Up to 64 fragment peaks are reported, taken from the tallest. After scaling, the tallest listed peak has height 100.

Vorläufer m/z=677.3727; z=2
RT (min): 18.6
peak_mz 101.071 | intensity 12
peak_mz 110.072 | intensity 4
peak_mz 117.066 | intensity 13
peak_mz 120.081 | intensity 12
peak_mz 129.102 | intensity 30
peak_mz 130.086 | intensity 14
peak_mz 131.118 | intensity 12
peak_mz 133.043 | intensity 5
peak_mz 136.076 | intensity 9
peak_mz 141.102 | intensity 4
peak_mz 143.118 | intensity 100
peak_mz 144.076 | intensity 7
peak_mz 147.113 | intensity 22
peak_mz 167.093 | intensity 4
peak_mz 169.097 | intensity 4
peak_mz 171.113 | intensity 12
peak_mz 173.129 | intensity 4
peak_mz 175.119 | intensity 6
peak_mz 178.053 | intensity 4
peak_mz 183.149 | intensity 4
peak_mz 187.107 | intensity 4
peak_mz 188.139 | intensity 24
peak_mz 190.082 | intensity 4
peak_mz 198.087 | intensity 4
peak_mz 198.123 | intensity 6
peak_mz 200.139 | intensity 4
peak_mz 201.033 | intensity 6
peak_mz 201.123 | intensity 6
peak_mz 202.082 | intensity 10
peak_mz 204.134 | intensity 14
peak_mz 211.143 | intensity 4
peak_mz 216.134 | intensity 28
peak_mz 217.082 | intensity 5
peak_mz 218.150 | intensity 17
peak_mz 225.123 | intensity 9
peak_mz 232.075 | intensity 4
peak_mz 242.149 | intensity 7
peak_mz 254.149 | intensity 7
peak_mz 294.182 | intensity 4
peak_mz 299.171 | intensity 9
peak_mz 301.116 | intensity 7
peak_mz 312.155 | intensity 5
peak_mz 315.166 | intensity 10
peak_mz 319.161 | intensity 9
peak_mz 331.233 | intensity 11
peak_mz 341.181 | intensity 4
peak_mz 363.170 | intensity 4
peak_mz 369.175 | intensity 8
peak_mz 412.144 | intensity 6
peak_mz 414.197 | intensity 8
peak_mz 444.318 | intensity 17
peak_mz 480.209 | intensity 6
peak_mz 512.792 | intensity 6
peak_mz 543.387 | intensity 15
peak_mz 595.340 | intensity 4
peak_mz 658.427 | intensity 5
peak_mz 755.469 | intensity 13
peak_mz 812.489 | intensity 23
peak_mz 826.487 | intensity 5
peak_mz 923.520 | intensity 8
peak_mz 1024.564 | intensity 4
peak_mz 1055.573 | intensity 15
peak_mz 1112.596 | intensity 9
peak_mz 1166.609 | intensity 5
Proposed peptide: [Carbamidomethyl]-LQDQGPDVLLAK, probability 0.90
Monoisotopic mass: 1352.7300 Da | Share of listed intensity explained: 55% | Bonds covered: 10 of 11 | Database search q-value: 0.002 | Observed mass: 1352.731 Da
Fragment assignments:
147.11 → y1
218.15 → y2
331.23 → y3
444.32 → y4
543.39 → y5
755.47 → y7
812.49 → y8
1055.57 → y10
171.11 → b1
299.17 → b2
414.20 → b3
129.10 → y1-H2O
130.09 → y1-NH3
200.14 → y2-H2O
201.12 → y2-NH3
923.52 → y9-NH3
1166.61 → y11-NH3
143.12 → a1
301.12 → internal DQG
312.16 → internal PDV
369.18 → internal GPDV
101.07 → imm Q

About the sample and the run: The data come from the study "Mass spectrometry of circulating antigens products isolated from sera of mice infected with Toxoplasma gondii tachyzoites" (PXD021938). Conditions of this sample: organism: Mus musculus infected with Toxoplasma gondii; material: serum; treatment: infection with T. gondii RH tachyzoites; time: 60 h post-infection; extract: immunoprecipitation with anti-ESA mouse serum, SDS-PAGE. The enzyme used for digestion was trypsin. The spectra were recorded on Q Exactive HF.